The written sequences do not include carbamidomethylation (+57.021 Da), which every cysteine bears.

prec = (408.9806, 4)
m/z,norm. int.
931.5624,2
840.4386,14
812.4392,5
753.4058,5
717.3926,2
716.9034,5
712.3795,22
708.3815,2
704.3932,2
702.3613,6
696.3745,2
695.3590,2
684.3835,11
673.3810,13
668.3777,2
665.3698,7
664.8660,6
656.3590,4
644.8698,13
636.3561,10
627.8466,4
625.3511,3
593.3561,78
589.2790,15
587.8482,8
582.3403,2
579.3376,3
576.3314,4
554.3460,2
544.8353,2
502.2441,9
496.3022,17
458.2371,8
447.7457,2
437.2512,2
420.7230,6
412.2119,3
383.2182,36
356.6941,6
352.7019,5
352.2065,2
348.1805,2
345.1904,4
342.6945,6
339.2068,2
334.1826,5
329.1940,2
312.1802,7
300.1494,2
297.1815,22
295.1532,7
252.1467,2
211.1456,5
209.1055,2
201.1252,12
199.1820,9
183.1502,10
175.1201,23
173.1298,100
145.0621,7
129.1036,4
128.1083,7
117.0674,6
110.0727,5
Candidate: SLSGNSRPLQPLAHR
Probability correct: 99%
Other contenders: none found
Modifications: none | Molecular formula: C69H117N25O21 | Matched intensity: 71% | Cleavages seen: 10 of 14 | Protein's organism: Homo sapiens | Measured neutral mass: 1631.893 Da | Stretches of unproven order: S1-L2, S6-R7, P8-Q10
Labelled peaks: immonium H at 110.0727, SG-CO internal at 117.0674, SG internal at 145.0621, a2 at 173.1298, y1 at 175.1201, PL-CO internal at 183.1502, b2 at 201.1252, AH internal at 209.1055, PL internal at 211.1456, y2-NH3 at 295.1532, y5²⁺ at 297.1815, y2 at 312.1802, PLQ internal at 339.2068, y6-NH3²⁺ at 352.7019, y3 at 383.2182, b9-H2O²⁺ at 447.7457, y4 at 496.3022, y5-NH3 at 576.3314, y10-NH3²⁺ at 579.3376, y10²⁺ at 587.8482, y5 at 593.3561, y11-NH3²⁺ at 636.3561, y11²⁺ at 644.8698, y12-NH3²⁺ at 664.8660, y12-NH3²⁺+i at 665.3698, y12²⁺ at 673.3810, b7 at 702.3613, y6-NH3 at 704.3932, y13-NH3²⁺ at 708.3815, y13²⁺ at 716.9034, y8 at 931.5624

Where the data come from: Taxonomy: Homo sapiens. Fragmented using HCD.